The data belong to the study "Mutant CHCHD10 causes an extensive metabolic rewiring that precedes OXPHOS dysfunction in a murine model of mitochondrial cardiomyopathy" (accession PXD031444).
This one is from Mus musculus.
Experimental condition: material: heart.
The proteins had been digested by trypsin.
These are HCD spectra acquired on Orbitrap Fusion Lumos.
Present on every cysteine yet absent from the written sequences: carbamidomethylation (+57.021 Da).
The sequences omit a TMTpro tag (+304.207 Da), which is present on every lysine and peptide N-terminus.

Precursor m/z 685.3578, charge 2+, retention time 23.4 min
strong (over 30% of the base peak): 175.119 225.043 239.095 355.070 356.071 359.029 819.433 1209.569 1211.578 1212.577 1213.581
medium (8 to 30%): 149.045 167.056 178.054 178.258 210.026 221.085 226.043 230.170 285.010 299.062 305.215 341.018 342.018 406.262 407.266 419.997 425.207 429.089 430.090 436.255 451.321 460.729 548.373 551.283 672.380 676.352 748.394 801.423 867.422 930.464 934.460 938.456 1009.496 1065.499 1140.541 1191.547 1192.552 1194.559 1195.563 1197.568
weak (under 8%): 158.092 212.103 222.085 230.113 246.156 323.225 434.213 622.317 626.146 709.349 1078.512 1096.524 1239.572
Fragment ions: y1 at 175.119 | y8 at 748.394 | y9 at 819.433 | y10 at 934.460 | b1 at 436.255 | b2 at 551.283 | b3 at 622.317 | b4 at 709.349 | b6 at 867.422 | b7 at 938.456 | b8 at 1009.496 | b9 at 1096.524 | y1-NH3 at 158.092 | y9-H2O at 801.423 | b9-H2O at 1078.512 | precursor-H2O²⁺ at 676.352 | internal ASA-H2O at 212.103 | internal ASA at 230.113 | tag ion at 305.215
Top candidate: MDASASAASVR
Certainty: 0.99
Other possibilities: none
Modified residues: only the fixed ones | Elemental formula: C49[13C]7H97N15[15N]2O20S | Calculated mass: 1368.6992 Da | Mass error: +1.3 ppm | Bond coverage: 9 of 10 | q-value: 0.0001 | Species: Mus musculus | Observed mass: 1368.701 Da